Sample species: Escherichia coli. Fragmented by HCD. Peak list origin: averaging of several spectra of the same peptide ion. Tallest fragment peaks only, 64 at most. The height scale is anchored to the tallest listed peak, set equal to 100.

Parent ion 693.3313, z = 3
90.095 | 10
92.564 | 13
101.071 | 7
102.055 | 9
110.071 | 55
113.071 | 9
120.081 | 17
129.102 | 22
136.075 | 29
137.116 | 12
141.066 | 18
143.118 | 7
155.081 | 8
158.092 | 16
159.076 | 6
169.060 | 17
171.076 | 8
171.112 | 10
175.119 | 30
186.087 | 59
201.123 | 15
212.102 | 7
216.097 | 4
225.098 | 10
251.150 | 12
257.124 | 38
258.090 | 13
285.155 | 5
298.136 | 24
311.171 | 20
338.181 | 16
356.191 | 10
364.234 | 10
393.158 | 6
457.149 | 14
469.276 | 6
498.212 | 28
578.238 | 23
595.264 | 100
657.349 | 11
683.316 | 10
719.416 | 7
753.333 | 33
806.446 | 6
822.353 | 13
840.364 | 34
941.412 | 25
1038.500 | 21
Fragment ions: 102.055: E immonium, 110.071: H immonium, 136.075: Y immonium, 141.066: internal GT-H2O, 143.118: internal AV-CO, 155.081: internal PG, 158.092: a2+, 159.076: internal GT, 169.060: b2-NH3+, 171.112: internal AV, 175.119: y1+, 186.087: b2+, 201.123: internal VT, 225.098: internal HS, 251.150: internal LH, 257.124: b3+, 258.090: internal PGC, 285.155: internal NAV, 298.136: y5++, 338.181: y2+, 356.191: b4+, 364.234: internal LLH, 457.149: internal HSCE, 469.276: b5+, 498.212: y4+, 578.238: y5-NH3+, 595.264: y5+, 719.416: b7+, 753.333: y7+, 806.446: b8+, 822.353: y8-H2O+, 840.364: y8+, 941.412: y9+, 1038.500: b10+
Suggested sequence: ANAVLLHSCEVTSGTPGCYR - 99%
PTMs: none
Monoisotopic mass: 2076.9721 Da
Explained intensity: 82%
Bond coverage: 14 of 19